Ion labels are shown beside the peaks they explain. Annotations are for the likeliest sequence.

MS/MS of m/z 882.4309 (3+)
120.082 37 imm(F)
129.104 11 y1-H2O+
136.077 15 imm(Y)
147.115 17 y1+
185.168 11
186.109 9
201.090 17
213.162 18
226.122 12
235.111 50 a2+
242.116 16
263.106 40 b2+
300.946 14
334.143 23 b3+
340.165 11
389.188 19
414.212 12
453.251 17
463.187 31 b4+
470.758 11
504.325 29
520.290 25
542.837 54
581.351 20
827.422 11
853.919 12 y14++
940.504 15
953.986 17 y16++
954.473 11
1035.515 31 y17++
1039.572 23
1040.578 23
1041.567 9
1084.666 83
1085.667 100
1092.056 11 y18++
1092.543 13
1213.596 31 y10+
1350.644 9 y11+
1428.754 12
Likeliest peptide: DFAEIYSIIGWHPTEAYLYNDK
ID confidence: highly likely
Monoisotopic mass: 2644.2486 Da | Matched intensity: 36% | Cleavages seen: 9 of 21 | Protein: TatD family deoxyribonuclease (CKN69_09080, A0A2R8A3G0) | Residues: 52-73 | Organism: Carnobacterium divergens

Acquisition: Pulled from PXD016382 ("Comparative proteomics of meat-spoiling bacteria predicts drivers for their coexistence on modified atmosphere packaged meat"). Recorded for this sample: material: bacterial cells; medium: meat simulation medium; time: exponential growth phase. Digestion of the proteins employed trypsin. MS instrument: Q Exactive HF-X | fragmentation: HCD.